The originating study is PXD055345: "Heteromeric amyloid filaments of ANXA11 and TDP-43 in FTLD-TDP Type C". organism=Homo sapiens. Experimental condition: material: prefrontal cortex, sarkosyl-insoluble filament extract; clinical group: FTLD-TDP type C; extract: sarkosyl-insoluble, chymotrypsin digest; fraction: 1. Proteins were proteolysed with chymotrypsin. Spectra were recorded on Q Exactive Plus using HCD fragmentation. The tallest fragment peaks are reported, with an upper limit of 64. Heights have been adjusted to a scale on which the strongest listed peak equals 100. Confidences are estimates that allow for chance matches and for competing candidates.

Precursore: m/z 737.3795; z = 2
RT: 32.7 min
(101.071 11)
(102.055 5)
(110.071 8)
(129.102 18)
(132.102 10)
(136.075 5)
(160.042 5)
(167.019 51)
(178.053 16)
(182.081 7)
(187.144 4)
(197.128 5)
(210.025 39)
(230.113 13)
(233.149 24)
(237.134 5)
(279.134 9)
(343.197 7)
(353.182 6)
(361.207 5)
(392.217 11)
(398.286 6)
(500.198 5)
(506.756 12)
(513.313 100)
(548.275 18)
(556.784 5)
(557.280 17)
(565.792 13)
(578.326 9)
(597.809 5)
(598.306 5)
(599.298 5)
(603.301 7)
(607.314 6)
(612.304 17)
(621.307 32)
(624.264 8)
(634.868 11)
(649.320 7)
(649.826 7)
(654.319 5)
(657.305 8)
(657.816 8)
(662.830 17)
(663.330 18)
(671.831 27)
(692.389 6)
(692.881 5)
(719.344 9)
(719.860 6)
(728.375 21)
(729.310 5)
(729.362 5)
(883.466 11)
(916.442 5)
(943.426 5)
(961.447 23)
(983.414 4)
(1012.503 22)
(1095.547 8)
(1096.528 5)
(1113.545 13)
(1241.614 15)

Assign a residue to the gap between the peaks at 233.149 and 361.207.
The gap comes to 128.058. The residue that fits is glutamine (Q), residue mass 128.059.

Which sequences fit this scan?
1. RKLDPGSEETQTL, probability 0.99

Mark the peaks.
101.07 [immonium Q]; 102.06 [immonium E]; 132.10 [y1]; 230.11 [int. TQ]; 233.15 [y2]; 343.20 [y3-H2O]; 361.21 [y3]; 398.29 [b3]; 500.20 [int. PGSEE]; 506.76 [b9 2+]; 513.31 [b4]; 548.28 [b10-H2O 2+]; 557.28 [b10 2+]; 612.30 [b11-H2O 2+]; 621.31 [b11 2+]; 662.83 [b12-H2O 2+]; 663.33 [b12-H2O 2+ iso1]; 671.83 [b12 2+]; 728.38 [prec-H2O 2+]; 883.47 [b8]; 943.43 [y9-H2O]; 961.45 [y9]; 1012.50 [b9]; 1095.55 [b10-H2O]; 1096.53 [b10-NH3]; 1113.55 [b10]; 1241.61 [b11]

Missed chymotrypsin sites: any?
The missed-cleavage count is 1, with no cut after L3.

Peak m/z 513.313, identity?
m/z 513.313 is assigned as b4, that is, the first 4 residues (RKLD), charge 1+.